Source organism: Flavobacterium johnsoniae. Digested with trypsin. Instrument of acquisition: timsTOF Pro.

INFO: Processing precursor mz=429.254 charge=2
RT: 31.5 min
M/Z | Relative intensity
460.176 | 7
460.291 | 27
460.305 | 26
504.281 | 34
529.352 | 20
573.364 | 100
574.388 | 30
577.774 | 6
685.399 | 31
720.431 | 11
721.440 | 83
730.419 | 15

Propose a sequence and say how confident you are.
HFLLTAR (98%)

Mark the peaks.
460.291: y4, 573.364: y5, 720.431: y6

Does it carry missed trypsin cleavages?
No, none.

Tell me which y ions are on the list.
y4, y5 and y6.

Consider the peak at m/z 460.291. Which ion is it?
The peak at m/z 460.291 comes from y4, that is, the last 4 residues (LTAR), charge 1+.